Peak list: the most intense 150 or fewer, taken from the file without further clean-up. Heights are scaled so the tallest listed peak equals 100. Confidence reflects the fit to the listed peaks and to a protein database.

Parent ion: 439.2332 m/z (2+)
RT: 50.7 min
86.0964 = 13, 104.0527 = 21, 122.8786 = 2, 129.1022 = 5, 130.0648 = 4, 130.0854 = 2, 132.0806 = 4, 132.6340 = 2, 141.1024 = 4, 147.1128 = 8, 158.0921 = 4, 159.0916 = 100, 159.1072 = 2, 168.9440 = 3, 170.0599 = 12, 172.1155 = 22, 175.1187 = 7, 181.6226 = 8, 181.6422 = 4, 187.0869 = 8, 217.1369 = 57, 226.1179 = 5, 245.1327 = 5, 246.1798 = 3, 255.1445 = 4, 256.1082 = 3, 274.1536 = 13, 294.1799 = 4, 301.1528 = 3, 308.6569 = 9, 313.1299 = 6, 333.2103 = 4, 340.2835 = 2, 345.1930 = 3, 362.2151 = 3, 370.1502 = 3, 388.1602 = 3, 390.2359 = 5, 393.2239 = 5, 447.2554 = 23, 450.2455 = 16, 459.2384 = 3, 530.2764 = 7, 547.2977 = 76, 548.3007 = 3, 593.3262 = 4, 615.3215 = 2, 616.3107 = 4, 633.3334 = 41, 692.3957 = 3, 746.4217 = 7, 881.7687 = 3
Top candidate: MLWGGSVK
ID confidence: 99%
Modifications: none
Formula: C40H64N10O10S
Theoretical neutral mass: 876.4528 Da
Precursor error: -1.0 ppm
Share of listed intensity explained: 56%
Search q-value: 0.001
Measured neutral mass: 876.452 Da
Stretches of unproven order: none
Identified fragments: 147.1128 y1; 246.1798 y2; 333.2103 y3; 390.2359 y4; 447.2554 y5; 633.3334 y6; 746.4217 y7; 245.1327 b2; 129.1022 y1-H2O; 130.0854 y1-NH3; 615.3215 y6-H2O; 616.3107 y6-NH3; 308.6569 y6-NH3²⁺; 217.1369 a2; 301.1528 internal GGSV; 388.1602 internal WGGS; 86.0964 imm(L/I); 104.0527 imm(M); 159.0916 imm(W)

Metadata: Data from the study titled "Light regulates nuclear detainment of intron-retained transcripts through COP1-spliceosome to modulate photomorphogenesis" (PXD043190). Organism of origin: Arabidopsis thaliana. The enzyme used for digestion was trypsin. Fragmentation by HCD; spectra measured on Orbitrap Fusion.